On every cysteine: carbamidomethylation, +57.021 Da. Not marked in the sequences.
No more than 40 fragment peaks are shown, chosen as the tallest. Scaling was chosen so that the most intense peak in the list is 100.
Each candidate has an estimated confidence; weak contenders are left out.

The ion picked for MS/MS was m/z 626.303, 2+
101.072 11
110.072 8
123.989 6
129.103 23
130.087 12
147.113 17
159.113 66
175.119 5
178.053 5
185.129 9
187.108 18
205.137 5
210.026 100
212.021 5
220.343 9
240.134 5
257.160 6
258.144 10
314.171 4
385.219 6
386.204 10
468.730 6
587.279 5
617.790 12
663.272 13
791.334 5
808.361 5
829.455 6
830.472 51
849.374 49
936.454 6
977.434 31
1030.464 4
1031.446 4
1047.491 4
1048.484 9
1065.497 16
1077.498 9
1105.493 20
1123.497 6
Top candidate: SVEDRFDQQK
Conf.: confident
Chemical formula: C52H82N16O20
Monoisotopic mass: 1250.5891 Da
Cleavages seen: 6 of 9
Taxon: Homo sapiens
Order taken from the database: S1-V2, D4-R5, F6-D7
Marked peaks:
- 147.11: y1
- 936.45: y7
- 468.73: y7++
- 1065.50: y8
- 187.11: b2
- 587.28: b5
- 849.37: b7
- 977.43: b8
- 1105.49: b9
- 129.10: y1-H2O
- 130.09: y1-NH3
- 257.16: y2-H2O
- 258.14: y2-NH3
- 385.22: y3-H2O
- 386.20: y3-NH3
- 1047.49: y8-H2O
- 159.11: a2
- 1077.50: a9
- 617.79: parent-NH3++
- 101.07: Imm-Q

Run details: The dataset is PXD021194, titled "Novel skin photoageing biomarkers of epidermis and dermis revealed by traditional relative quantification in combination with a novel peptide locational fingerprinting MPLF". Organism: Homo sapiens. Sample details: material: skin epidermis. Protease: trypsin. Mass spectrometer Q Exactive, fragmentation HCD.